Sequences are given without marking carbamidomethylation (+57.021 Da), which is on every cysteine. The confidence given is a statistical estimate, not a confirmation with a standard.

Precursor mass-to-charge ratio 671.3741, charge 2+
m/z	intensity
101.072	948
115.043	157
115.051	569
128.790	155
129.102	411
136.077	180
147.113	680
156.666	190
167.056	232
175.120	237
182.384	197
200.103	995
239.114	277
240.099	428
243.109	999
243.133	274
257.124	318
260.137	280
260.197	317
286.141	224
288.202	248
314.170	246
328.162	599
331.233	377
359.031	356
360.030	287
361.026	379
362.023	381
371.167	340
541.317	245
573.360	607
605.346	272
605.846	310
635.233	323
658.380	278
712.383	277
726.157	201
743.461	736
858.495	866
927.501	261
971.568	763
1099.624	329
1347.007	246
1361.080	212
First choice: (carb)-AQQLDGLLEALK [probable]
Modified residues: carbamylation on the N-terminus | Chemical formula: C58H100N16O20 | Precursor error: +2.7 ppm | Matched intensity: 57% | Bond coverage: 9 of 11 | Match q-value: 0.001 | Precursor neutral mass: 1340.734 Da
Peaks accounted for:
101.072	948	Imm-Q
115.043	157	?
115.051	569	b1+
128.790	155	?
129.102	411	y1-H2O+
136.077	180	?
147.113	680	y1+
156.666	190	?
167.056	232	?
175.120	237	?
182.384	197	?
200.103	995	?
239.114	277	?
240.099	428	?
243.109	999	b2+
243.133	274	internal LE
257.124	318	internal QQ
260.137	280	?
260.197	317	y2+
286.141	224	internal LDG
288.202	248	?
314.170	246	internal LEA
328.162	599	?
331.233	377	y3+
359.031	356	?
360.030	287	?
361.026	379	?
362.023	381	?
371.167	340	b3+
541.317	245	y10-H2O++
573.360	607	y5+
605.346	272	y11-H2O++
605.846	310	y11-NH3++
635.233	323	?
658.380	278	?
712.383	277	?
726.157	201	?
743.461	736	y7+
858.495	866	y8+
927.501	261	?
971.568	763	y9+
1099.624	329	y10+
1347.007	246	?
1361.080	212	?

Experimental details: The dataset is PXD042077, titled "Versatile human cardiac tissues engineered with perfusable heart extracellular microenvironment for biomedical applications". Sample species: Sus scrofa domesticus. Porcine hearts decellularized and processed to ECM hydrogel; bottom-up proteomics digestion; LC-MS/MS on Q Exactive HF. Experimental condition: material: decellularized heart extracellular matrix hydrogel. Peptides were generated by digestion with trypsin. Fragment spectra were generated by HCD and measured on Q Exactive HF.